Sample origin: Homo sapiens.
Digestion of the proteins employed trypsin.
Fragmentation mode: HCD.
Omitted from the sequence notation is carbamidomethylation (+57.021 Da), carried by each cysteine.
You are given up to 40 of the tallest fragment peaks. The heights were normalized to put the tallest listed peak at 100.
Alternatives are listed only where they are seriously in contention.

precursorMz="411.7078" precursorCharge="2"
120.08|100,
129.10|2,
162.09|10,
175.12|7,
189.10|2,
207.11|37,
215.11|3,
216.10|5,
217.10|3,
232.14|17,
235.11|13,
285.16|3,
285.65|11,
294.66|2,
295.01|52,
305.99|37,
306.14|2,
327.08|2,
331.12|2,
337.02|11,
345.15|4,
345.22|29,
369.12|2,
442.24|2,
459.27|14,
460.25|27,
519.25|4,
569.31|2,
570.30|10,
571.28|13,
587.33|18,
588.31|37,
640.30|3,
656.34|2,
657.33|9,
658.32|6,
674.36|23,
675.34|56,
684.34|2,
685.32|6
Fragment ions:
120.08 → imm(F)
675.34 → y6
588.31 → y5
207.11 → a2
345.22 → y3
460.25 → y4
232.14 → y2
235.11 → b2
571.28 → y5-NH3
657.33 → y6-H2O
175.12 → y1
658.32 → y6-NH3
216.10 → SQ internal
345.15 → b3-H2O
217.10 → b2-H2O
215.11 → y2-NH3
294.66 → y5²⁺
442.24 → y4-H2O
331.12 → SQN(deam) internal
Possible sequences: {"FSQN(deam)IGR": 0.80, "FSQ(deam)NIGR": 0.20}
Protein: MRG/MORF4L-binding protein (MRGBP, Q9NV56); Organism: Homo sapiens